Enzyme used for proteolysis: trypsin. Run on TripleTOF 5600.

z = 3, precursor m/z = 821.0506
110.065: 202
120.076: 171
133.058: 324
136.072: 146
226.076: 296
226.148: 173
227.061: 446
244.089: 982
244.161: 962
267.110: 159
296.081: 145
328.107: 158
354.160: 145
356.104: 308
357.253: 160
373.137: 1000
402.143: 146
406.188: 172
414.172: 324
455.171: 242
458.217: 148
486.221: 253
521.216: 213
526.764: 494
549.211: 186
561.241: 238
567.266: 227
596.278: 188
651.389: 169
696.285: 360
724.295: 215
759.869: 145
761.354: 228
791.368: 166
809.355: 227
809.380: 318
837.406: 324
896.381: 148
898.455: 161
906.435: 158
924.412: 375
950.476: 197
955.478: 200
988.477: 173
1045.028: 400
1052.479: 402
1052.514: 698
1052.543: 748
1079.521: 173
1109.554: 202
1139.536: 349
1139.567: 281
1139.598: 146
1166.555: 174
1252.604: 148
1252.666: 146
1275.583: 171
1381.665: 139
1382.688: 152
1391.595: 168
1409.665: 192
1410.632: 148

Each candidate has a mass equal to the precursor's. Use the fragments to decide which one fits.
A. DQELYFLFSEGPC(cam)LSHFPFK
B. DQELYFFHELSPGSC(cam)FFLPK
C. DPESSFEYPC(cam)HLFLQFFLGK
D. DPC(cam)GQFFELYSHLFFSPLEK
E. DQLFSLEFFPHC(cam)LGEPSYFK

The answer is B. The b and y ions that match come to 6 for A, 17 for B, 0 for C, 1 for D and 3 for E.

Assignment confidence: secure, 99%
Annotated peaks: y2 = 244.16, y3 = 357.25, y5 = 651.39, y7 = 898.46, y8 = 955.48, y9 = 1052.51, y9++ = 526.76, y10 = 1139.57, y12 = 1381.67, y13++ = 759.87, y16++ = 988.48, y17++ = 1045.03, y18++ = 1109.55, b2 = 244.09, b3 = 373.14, b4 = 486.22, b11 = 1409.67, b3-NH3 = 356.10, internal-HE = 267.11, internal-PGSC(cam) = 402.14, internal-PGSC(cam)F = 549.21, internal-PGSC(cam)FF = 696.29